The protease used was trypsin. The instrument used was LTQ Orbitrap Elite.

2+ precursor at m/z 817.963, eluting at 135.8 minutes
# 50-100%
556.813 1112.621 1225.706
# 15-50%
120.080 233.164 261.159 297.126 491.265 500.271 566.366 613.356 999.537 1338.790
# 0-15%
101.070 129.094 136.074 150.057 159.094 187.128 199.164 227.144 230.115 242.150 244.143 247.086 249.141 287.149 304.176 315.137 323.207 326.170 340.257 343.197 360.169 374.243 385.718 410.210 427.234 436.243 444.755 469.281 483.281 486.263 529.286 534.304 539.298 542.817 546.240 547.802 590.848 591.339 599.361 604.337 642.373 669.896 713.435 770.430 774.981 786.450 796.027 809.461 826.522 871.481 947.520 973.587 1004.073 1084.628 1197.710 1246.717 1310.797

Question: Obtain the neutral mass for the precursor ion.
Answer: The expression (m/z − 1.00728) × 2 evaluates to 1633.911 Da.

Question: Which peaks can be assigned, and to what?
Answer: 556.813 -> b9++, 1225.706 -> b10, 1112.621 -> b9, 1338.790 -> b11, 500.271 -> b8++, 297.126 -> y2, 613.356 -> b10++, 999.537 -> b8, 120.080 -> imm. F, 261.159 -> int. LF, 233.164 -> int. LF-CO, 491.265 -> b8-H2O++, 1197.710 -> a10, 547.802 -> b9-H2O++, 1310.797 -> a11, 770.430 -> b6, 669.896 -> b11++, 304.176 -> b2, 1084.628 -> a9, 287.149 -> b2-NH3, 410.210 -> y3, 150.057 -> y1, 230.115 -> int. QT, 871.481 -> b7, 642.373 -> b5, 436.243 -> b7++, 343.197 -> int. LQT, 427.234 -> b7-H2O++, 242.150 -> int. QL, 385.718 -> b6++, 529.286 -> b4, 340.257 -> int. LIL, 374.243 -> int. ILF, 101.070 -> imm. Q

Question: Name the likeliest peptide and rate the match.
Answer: FRPQLQTQLILFM
Estimated confidence: fairly confident

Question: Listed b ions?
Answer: b2, b4, b5, b6, b7, b8, b9, b10 and b11.